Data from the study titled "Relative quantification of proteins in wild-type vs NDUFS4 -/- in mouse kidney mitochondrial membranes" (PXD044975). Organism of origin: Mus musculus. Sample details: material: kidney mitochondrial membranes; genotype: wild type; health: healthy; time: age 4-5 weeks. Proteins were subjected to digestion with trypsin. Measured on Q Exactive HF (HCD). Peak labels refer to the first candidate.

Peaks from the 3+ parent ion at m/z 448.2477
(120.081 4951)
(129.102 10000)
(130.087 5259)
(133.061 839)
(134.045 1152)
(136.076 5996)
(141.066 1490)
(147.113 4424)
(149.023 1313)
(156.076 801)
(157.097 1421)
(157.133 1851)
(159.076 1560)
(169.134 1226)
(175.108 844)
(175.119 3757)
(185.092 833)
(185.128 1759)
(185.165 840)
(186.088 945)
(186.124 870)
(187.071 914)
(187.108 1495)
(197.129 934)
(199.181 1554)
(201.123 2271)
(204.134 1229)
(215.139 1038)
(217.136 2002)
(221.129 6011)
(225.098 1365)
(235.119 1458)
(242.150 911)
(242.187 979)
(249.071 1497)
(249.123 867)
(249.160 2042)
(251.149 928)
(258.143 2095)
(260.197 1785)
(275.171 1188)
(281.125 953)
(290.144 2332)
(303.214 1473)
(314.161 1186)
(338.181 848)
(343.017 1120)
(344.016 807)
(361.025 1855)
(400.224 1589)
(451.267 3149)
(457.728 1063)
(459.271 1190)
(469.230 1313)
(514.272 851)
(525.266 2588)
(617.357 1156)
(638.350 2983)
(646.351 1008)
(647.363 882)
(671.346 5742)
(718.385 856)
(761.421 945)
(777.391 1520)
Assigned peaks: y1 147.113 | y2 260.197 | y6 761.421 | b2 235.119 | b4 469.230 | y1-H2O 129.102 | y1-NH3 130.087 | y2-H2O 242.187 | b3-H2O 314.161
Candidate peptides:
1. HPPHIEIQMLK, probability 0.80
Neutral mass: 1341.721 Da